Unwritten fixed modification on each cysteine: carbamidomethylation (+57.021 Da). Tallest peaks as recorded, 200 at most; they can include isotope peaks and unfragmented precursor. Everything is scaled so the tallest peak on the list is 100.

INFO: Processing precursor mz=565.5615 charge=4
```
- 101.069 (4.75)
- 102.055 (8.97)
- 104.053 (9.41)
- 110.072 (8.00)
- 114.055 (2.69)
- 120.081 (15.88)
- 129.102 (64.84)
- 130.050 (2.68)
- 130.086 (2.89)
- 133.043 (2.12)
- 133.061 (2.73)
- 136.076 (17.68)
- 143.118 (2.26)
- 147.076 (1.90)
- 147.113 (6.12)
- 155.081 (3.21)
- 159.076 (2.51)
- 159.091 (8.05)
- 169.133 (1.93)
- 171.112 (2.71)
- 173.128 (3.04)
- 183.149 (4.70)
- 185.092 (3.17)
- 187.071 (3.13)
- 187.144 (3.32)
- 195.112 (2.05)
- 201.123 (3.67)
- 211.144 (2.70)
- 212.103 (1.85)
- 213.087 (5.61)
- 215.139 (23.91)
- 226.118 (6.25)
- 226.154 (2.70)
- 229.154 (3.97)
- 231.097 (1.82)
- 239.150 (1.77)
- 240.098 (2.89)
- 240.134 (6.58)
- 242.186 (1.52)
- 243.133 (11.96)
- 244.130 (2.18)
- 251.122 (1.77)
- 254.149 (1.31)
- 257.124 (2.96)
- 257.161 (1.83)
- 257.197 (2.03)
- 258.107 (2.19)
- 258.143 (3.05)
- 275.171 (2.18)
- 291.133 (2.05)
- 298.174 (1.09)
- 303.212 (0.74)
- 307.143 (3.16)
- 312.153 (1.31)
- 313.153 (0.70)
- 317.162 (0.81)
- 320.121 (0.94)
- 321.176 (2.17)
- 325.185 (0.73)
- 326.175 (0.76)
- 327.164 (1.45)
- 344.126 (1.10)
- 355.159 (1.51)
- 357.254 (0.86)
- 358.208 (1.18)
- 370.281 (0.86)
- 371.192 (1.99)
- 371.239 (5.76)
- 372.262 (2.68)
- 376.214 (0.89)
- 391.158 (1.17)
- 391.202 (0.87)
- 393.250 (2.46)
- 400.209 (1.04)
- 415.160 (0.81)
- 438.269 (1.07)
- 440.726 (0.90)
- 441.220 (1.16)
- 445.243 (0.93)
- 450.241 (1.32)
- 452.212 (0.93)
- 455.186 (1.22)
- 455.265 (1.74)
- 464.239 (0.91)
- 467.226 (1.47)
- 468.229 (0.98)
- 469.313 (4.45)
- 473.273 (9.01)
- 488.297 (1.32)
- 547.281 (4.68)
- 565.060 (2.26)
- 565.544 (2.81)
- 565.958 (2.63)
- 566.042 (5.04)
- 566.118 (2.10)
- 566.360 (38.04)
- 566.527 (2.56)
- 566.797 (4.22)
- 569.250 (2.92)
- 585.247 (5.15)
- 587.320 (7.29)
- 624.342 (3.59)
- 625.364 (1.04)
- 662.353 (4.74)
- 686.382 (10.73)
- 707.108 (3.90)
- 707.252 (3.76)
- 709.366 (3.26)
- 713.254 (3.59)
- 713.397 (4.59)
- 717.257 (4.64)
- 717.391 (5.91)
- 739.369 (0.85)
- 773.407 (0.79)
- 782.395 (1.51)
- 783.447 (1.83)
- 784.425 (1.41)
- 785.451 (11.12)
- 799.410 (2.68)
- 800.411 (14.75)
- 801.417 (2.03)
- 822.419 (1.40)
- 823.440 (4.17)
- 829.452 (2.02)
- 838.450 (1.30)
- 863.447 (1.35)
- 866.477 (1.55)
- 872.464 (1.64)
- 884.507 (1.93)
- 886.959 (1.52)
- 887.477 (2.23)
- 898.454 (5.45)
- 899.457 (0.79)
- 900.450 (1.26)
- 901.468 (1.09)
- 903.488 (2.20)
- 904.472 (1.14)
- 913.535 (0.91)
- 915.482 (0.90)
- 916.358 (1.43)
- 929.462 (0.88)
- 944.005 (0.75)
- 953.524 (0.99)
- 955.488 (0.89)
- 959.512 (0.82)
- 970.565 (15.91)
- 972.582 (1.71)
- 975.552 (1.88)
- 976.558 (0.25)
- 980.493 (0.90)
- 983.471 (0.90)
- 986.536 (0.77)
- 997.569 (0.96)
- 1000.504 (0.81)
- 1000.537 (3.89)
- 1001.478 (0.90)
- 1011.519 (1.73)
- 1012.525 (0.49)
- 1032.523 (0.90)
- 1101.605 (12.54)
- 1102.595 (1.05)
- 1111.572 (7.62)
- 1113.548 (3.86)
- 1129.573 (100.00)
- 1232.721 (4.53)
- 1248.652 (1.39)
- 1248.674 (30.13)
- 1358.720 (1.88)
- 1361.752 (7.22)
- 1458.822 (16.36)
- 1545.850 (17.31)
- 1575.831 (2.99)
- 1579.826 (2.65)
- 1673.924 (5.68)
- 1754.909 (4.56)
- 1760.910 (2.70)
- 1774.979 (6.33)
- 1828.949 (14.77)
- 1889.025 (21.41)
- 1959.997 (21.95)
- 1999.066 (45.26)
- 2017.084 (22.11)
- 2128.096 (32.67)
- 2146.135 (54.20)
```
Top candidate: IEQNTKSPLFMGKVVNPTQK
Certainty: 0.99
Lower-ranked matches: -
PTMs: none; Chemical formula: C100H167N27O30S; Calculated mass: 2258.2093 Da; Error: +3.4 ppm; Cleavages seen: 19 of 19; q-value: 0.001; Taxon: Homo sapiens; Neutral mass: 2258.217 Da; Residues whose order the peaks leave open: none
Annotation:
147.113	y1
275.171	y2
376.214	y3
473.273	y4
587.320	y5
686.382	y6
785.451	y7
913.535	y8
970.565	y9
1101.605	y10
1248.674	y11
1361.752	y12
1458.822	y13
1545.850	y14
1673.924	y15
1774.979	y16
1889.025	y17
2017.084	y18
2146.135	y19
243.133	b2
371.192	b3
898.454	b8
662.353	b18+++
129.102	y1-H2O
130.086	y1-NH3
257.161	y2-H2O
258.143	y2-NH3
358.208	y3-H2O
455.265	y4-H2O
1999.066	y18-H2O
1000.537	y18-NH3++
2128.096	y19-H2O
467.226	b4-H2O
569.250	b5-NH3
440.726	b8-H2O++
441.220	b8-NH3++
215.139	a2
183.149	int. PL-CO
185.092	int. SP
211.144	int. PL
212.103	int. NP
240.098	int. EQ-H2O
258.107	int. EQ
298.174	int. SPL
317.162	int. MGK
327.164	int. PTQ
445.243	int. SPLF
102.055	Imm-E
104.053	Imm-M
120.081	Imm-F
468.229	b4-H2O iso1
899.457	b8 iso1

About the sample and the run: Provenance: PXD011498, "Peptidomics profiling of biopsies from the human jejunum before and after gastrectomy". Species sampled: Homo sapiens. Experimental condition: material: jejunum biopsy tissue; extract: peptides, guanidine HCl homogenate, acetonitrile precipitation, HLB solid phase extraction, reduced and alkylated. No protease step here; the peptides were measured undigested. The instrument was Q Exactive.